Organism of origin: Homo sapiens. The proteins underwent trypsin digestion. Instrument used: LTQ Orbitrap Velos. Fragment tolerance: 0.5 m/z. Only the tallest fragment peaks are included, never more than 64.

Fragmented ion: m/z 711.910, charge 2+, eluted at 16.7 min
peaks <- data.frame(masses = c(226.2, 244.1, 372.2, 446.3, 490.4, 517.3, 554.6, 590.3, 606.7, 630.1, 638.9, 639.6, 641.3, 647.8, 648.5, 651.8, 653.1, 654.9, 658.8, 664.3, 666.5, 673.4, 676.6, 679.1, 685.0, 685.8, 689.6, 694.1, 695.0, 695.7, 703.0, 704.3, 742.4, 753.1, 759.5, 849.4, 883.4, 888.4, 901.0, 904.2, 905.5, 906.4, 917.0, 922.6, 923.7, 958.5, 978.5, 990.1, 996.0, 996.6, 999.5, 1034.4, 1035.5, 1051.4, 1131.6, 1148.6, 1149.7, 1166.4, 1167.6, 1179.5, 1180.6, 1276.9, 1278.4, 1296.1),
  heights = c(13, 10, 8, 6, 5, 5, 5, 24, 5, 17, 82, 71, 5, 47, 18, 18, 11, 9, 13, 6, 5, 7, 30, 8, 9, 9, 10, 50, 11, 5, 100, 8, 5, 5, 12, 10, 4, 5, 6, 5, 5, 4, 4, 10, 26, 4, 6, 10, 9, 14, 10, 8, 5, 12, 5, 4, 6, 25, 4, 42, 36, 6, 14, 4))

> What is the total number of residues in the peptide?
Length: 12 residues.

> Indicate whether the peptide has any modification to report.
The answer is no.

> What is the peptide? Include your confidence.
KQGIFGKYEKPK, 99%

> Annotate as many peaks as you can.
y2-H2O at 226.2; y2 at 244.1; y3 at 372.2; b10++ at 590.3; b11++ or y11-H2O++ at 638.9; y11++ at 647.8; y5 at 664.3; prec-H2O++ at 703.0; b7-NH3 at 742.4; b7 at 759.5; y7 at 849.4; b8-NH3 at 905.5; b8 at 922.6; y8-H2O at 978.5; y8 at 996.6; b9-NH3 at 1034.4; b9-NH3 isotope at 1035.5; b9 at 1051.4; y10-H2O at 1148.6; y10-NH3 at 1149.7; y10 at 1166.4; y10 isotope at 1167.6; b10 at 1179.5; b10 isotope at 1180.6